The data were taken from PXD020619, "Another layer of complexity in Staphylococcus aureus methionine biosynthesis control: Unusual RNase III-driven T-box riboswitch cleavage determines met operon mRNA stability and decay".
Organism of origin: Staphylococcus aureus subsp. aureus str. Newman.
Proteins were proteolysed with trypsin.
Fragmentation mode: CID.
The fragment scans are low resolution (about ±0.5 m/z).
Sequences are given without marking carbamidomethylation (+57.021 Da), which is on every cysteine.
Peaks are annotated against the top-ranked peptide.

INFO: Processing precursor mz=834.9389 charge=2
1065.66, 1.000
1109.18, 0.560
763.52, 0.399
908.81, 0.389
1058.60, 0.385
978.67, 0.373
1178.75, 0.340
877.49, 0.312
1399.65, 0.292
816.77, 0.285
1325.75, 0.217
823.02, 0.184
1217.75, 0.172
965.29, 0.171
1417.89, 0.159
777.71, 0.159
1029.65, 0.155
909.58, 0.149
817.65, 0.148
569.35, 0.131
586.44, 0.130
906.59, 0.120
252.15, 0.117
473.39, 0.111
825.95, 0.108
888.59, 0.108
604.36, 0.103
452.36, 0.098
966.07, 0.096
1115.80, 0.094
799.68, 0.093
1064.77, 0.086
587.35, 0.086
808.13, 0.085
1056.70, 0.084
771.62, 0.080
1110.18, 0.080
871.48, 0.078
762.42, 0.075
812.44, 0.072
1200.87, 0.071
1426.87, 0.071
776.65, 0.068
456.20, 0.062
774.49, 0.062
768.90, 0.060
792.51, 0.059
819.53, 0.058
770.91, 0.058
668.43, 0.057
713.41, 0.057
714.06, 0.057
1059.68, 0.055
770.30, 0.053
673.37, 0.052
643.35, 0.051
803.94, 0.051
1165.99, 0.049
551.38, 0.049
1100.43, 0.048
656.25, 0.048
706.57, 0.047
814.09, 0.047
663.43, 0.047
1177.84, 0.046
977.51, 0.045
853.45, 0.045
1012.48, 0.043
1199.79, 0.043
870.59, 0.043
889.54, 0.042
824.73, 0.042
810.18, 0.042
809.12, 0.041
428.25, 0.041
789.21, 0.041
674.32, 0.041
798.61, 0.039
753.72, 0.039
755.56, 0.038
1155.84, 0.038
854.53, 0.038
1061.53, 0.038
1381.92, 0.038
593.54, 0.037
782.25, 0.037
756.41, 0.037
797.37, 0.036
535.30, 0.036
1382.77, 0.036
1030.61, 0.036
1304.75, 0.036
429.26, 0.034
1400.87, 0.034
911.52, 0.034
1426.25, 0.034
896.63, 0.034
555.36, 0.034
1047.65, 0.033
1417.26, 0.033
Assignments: 252.15 y2, 452.36 y4, 551.38 y5, 763.52 y7, 877.49 y8, 978.67 y9, 1065.66 y10, 1178.75 y11, 1325.75 y12, 1426.87 y13, 604.36 b6, 792.51 b8, 906.59 b9, 1217.75 b12, 1304.75 b13, 1417.89 b14, 1047.65 y10-H2O, 473.39 b5-H2O, 586.44 b6-H2O, 673.37 b7-H2O, 774.49 b8-H2O, 888.59 b9-H2O, 1199.79 b12-H2O, 1399.65 b14-H2O, 825.95 parent-H2O++
Suggested sequence: NGATFISTNPDVSIPK(+8), 99%
Formula: C67[13C]6H117N17[15N]2O25
Monoisotopic mass: 1667.8610 Da
Explained intensity: 43%
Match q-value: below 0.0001
From protein: Acid sugar phosphatase (nagD, Q99VE8)
Position in protein: 139-154